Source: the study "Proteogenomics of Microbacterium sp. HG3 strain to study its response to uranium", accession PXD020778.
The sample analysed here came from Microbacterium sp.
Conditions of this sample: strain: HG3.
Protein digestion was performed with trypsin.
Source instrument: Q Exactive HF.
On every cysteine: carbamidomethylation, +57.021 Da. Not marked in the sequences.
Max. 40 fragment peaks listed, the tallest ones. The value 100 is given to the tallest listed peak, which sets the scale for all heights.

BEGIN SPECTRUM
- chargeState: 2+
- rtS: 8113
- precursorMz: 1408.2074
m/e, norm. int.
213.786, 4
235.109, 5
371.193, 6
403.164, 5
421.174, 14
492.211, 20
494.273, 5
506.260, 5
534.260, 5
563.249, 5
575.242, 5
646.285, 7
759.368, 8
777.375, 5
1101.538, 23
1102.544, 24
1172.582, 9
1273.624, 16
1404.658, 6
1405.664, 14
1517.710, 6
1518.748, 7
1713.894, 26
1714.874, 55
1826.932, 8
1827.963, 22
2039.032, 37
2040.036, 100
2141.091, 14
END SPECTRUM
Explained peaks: internal AY = 235.11; b4 = 371.19; internal ADAY = 421.17; y4 = 494.27; a5 = 506.26; b5 = 534.26; y13^2+ = 759.37; b8 = 777.38; y9 = 1101.54; b11 = 1102.54; y10 = 1172.58; y11 = 1273.62; y12 = 1404.66; y15 = 1713.89; b17 = 1714.87; y16 = 1826.93; y18 = 2039.03
Best hit: IADAYAATPDLPVLMTAPYFAEAFTR, 90%
Calculated mass: 2814.3939 Da
Precursor mass error: +2.3 ppm
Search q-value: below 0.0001
Neutral mass: 2814.400 Da
Order taken from the database: I1-A4, A6-T8, P9-D10, P12-V13, P18-E22, A23-R26